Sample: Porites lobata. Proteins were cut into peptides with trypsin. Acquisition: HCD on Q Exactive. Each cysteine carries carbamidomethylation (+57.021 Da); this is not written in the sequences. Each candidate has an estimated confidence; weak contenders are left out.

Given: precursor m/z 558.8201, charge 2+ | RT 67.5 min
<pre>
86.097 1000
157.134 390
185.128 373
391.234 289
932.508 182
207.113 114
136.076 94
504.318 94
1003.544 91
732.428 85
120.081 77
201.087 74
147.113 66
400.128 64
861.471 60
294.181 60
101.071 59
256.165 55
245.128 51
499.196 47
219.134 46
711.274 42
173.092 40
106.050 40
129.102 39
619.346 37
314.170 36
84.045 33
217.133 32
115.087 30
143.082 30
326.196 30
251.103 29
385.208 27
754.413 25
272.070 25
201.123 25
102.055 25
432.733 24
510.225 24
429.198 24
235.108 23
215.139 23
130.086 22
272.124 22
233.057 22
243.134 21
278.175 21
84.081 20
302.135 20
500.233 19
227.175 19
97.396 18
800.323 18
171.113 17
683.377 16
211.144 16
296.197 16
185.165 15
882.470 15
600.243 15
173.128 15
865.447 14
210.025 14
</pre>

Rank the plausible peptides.
IAAELDLPFK (99%)

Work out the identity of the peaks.
E-18 immonium at 84.045 | K-17 immonium at 84.081 | L/I immonium at 86.097 | E immonium at 102.055 | int AA-28 at 115.087 | F immonium at 120.081 | y1-18 at 129.102 | y1-17 at 130.086 | int AA at 143.082 | y1 at 147.113 | a2 at 157.134 | int AE-28 at 173.092 | b2 at 185.128 | int AE at 201.087 | int LP at 211.144 | int EL-28 at 215.139 | int PF-28 at 217.133 | int EL at 243.134 | int PF at 245.128 | b3 at 256.165 | int AAE at 272.124 | y2 at 294.181 | int AEL at 314.170 | b4 at 385.208 | y3 at 391.234 | int AELD at 429.198 | y4 at 504.318 | y5 at 619.346 | y6 at 732.428 | y7 at 861.471 | y8 at 932.508 | y9 at 1003.544

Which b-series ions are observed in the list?
b2, b3 and b4.

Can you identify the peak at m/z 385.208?
m/z 385.208, ion b4, the first 4 residues (IAAE), charge 1+.

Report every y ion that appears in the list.
y1, y2, y3, y4, y5, y6, y7, y8 and y9.